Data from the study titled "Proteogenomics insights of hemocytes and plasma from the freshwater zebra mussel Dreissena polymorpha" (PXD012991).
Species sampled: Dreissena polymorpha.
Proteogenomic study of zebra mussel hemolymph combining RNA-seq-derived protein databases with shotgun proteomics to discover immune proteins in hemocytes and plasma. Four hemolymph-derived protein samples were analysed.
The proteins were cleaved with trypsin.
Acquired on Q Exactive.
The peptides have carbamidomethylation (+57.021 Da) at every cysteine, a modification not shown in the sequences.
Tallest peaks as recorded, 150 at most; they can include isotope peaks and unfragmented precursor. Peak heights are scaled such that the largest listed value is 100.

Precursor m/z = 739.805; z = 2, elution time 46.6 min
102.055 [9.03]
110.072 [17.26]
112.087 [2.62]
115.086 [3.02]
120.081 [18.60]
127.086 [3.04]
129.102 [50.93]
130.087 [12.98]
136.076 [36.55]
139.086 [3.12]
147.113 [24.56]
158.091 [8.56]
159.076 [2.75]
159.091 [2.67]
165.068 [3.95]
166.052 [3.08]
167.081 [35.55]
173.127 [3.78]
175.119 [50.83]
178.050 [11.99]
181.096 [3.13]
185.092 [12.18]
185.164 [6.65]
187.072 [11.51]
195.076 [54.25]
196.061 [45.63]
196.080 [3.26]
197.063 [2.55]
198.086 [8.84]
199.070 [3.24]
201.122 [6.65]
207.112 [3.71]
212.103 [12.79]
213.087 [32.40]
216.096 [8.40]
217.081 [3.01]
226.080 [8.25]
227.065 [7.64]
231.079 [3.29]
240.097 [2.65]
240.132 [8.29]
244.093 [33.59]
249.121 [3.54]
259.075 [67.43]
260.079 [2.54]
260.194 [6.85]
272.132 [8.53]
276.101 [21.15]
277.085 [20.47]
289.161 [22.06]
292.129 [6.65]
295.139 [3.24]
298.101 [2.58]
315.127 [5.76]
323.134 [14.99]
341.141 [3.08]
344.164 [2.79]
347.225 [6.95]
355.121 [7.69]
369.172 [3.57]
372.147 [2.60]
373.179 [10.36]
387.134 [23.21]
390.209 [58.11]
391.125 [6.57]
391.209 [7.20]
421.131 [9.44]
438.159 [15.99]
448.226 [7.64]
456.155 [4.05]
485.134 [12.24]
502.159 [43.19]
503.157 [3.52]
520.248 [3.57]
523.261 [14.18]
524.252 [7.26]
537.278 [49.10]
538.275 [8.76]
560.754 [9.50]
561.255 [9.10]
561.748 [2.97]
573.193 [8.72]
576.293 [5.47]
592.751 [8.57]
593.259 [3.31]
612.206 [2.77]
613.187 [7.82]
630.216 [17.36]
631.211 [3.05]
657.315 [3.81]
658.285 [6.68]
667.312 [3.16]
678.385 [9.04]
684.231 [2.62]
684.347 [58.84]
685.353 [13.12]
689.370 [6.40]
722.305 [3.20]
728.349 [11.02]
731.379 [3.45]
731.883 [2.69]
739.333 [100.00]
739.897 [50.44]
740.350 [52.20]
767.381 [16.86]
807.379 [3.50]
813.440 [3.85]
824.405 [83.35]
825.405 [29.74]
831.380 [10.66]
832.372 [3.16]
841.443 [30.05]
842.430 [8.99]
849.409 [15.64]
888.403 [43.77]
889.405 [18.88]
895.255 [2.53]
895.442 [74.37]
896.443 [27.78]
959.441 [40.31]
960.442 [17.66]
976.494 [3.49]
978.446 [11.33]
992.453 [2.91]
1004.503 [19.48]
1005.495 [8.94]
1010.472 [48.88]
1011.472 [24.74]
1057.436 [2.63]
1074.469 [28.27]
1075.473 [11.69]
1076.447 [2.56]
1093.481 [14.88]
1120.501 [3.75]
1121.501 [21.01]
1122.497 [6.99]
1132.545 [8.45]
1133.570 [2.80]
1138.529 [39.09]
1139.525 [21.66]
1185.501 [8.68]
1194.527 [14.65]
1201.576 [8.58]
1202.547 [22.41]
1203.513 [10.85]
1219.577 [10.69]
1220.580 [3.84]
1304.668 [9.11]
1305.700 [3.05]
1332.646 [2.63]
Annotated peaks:
mz,ion
175.12,y1
289.16,y2
390.21,y3
537.28,y4
684.35,y5
831.38,y6
888.40,y7
959.44,y8
1074.47,y9
277.09,b2
158.09,y1-NH3
272.13,y2-NH3
373.18,y3-NH3
520.25,y4-NH3
767.38,y6-CH4SO
824.41,y7-CH4SO
895.44,y8-CH4SO
1010.47,y9-CH4SO
1057.44,y9-NH3
1138.53,y10-CH4SO
1185.50,y10-NH3
213.09,b2-CH4SO
259.08,b2-H2O
387.13,b3-H2O
502.16,b4-H2O
573.19,b5-H2O
630.22,b6-H2O
102.06,a1
244.09,DAG internal
276.10,AGM(+15.99) internal
315.13,QDA internal
391.13,M(+15.99)QD internal
112.09,imm(R-NH3)
120.08,imm(F)
260.08,b2-H2O 13C
391.21,y3 13C
503.16,b4-H2O 13C
685.35,y5 13C
825.41,y7-CH4SO 13C
889.41,y7 13C
896.44,y8-CH4SO 13C
960.44,y8 13C
1011.47,y9-CH4SO 13C
1075.47,y9 13C
1139.53,y10-CH4SO 13C
Interpretation: EM(+15.99)QDAGM(+15.99)FFTNR (secure)
Mods: oxidation on M2 and oxidation on M7 | Formula: C61H91N17O22S2 | Share of listed intensity explained: 50% | Backbone bonds with an ion: 10 of 11 | Protein: CAP N-terminal domain-containing protein (DPMN_070863, A0A9D3Z251) | Taxon: Dreissena polymorpha | Neutral mass: 1477.595 Da | Order not fixed by the main ion series: E1-M2